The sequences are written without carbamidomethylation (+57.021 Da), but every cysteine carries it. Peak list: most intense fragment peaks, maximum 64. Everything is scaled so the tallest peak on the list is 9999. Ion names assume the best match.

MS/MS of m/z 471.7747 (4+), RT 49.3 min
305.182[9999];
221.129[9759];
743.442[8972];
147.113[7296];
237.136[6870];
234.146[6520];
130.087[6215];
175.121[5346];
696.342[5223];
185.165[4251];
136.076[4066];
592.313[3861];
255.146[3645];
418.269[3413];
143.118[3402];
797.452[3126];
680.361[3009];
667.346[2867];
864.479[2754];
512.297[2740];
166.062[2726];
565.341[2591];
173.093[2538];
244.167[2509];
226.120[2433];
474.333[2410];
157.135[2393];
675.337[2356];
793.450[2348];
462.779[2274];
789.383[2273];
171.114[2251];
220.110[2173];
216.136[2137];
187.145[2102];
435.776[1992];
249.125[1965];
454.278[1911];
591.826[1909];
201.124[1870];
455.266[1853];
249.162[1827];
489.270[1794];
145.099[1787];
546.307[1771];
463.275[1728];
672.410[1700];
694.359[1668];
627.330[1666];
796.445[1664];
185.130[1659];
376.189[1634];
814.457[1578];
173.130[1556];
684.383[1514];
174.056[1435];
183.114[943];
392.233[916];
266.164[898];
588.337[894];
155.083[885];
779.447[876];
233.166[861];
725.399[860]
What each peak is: 147.11: y1 +K, 234.15: y2 +S, 305.18: y3 +A, 418.27: y4 +I, 680.36: y6 +DF, 793.45: y7 +L, 864.48: y8 +A, 237.14: b2 +VH, 565.34: b5 +KIS, 130.09: y1-NH3, 216.14: y2-H2O, 201.12: y4-NH3²⁺, 725.40: b13-NH3²⁺, 376.19: internal LDF, 489.27: internal LDFI
Assignment: VHKISNVNKALDFIASK
Assignment confidence: almost certain
Formula: C85H142N24O24
Order not fixed by the main ion series: V1-H2, K3-S5, N6-K9, D12-F13

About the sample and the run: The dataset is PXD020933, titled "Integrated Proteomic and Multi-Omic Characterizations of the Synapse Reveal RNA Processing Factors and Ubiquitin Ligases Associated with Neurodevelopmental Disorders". Organisms in this study: Homo sapiens and Mus musculus. The sample: material: cortex; genotype: wild type; treatment: immunoprecipitation with anti-CUL3; time: adult; extract: immunoprecipitate. The protein sample was treated with trypsin for digestion. The peptide ions were fragmented by HCD; the mass spectrometer was Q Exactive.